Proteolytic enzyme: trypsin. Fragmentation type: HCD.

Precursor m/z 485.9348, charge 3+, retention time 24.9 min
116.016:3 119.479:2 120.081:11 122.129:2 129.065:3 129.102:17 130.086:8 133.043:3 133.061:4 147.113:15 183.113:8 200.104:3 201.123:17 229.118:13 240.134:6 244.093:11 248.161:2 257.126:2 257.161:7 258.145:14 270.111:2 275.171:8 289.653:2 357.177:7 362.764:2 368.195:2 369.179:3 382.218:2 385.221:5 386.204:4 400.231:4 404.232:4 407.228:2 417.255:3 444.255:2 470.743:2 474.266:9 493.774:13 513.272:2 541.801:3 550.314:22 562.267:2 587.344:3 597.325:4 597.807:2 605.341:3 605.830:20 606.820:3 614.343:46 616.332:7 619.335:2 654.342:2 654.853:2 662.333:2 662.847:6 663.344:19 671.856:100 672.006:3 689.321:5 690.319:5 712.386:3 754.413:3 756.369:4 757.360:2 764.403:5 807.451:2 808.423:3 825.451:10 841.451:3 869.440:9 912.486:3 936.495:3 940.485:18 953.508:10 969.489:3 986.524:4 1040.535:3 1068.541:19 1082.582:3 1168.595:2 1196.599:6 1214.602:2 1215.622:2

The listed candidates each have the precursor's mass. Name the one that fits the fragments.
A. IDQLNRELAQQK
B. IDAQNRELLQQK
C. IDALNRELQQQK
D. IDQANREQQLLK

Candidate A: IDQLNRELAQQK.

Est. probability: 99%
Assigned peaks:
  147.113 y1
  275.171 y2
  474.266 y4
  587.344 y5
  493.774 y8++
  550.314 y9++
  614.343 y10++
  671.856 y11++
  229.118 b2
  357.177 b3
  869.440 b7
  129.102 y1-H2O
  130.086 y1-NH3
  257.161 y2-H2O
  258.145 y2-NH3
  385.221 y3-H2O
  386.204 y3-NH3
  541.801 y9-NH3++
  605.341 y10-H2O++
  605.830 y10-NH3++
  662.847 y11-H2O++
  663.344 y11-NH3++
  201.123 a2
  841.451 a7
  200.104 AQ internal
  244.093 DQ internal
  257.126 QQ internal